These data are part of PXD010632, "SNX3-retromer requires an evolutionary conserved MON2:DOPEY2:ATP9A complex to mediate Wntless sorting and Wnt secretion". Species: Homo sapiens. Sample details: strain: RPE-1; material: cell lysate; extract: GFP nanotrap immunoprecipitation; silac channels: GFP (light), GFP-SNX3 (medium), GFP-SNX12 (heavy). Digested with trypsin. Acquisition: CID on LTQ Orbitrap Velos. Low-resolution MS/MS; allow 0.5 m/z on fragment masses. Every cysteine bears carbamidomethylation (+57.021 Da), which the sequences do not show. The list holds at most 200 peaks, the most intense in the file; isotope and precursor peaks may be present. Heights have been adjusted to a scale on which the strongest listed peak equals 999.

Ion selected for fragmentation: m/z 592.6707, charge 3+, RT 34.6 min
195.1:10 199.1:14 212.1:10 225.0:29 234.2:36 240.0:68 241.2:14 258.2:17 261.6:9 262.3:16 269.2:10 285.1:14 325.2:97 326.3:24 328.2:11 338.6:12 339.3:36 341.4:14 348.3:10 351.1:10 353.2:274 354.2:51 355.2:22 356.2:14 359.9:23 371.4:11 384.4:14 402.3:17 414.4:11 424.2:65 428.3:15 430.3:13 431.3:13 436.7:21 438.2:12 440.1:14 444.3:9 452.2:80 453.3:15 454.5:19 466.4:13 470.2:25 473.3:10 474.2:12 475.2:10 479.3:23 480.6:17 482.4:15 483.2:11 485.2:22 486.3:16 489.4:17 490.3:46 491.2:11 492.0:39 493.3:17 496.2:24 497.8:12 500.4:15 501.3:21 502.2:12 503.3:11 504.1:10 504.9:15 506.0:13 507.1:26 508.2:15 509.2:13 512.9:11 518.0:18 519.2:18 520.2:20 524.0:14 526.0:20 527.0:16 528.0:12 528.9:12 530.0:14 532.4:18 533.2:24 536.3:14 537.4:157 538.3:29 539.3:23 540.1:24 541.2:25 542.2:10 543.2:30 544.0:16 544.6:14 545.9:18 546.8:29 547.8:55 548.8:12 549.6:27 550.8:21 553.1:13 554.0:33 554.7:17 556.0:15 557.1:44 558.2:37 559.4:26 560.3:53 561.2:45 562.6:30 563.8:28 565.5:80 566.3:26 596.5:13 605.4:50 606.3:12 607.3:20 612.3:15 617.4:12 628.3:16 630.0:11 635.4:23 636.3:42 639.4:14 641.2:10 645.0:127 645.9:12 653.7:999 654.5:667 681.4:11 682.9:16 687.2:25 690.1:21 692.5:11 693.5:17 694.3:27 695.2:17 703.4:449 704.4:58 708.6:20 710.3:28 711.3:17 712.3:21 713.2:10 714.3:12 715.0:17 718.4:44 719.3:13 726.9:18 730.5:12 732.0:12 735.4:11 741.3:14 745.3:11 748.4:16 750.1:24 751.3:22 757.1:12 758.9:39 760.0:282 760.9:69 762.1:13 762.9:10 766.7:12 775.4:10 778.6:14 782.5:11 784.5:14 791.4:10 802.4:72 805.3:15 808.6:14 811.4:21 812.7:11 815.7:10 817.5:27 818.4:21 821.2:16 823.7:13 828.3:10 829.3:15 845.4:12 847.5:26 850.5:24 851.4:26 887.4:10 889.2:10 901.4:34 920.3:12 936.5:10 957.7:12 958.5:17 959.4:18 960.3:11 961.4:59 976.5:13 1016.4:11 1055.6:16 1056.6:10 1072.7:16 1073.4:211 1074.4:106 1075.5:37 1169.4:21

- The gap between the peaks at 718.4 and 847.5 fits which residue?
  A difference of 129.1 is observed; it matches glutamate (E), residue mass 129.0.

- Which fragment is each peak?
  353.2 [b3-H2O], 470.2 [b4], 490.3 [y4], 491.2 [y4 13C], 537.4 [y9^2], 605.4 [y10^2], 645.0 [y11-H2O^2], 653.7 [y11^2], 703.4 [b6 or y12^2], 718.4 [y6], 719.3 [y6 13C], 760.0 [y13^2], 847.5 [y7], 1073.4 [y9], 1074.4 [y9 13C]

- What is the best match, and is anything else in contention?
  EQIVPK[+8.0142]PEEEVAQK[+8.0142]K[+8.0142]
Confidence in the match: 99%

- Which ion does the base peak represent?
  It is y11^2 at m/z 653.7: the last 11 residues (PKPEEEVAQKK), charge 2+.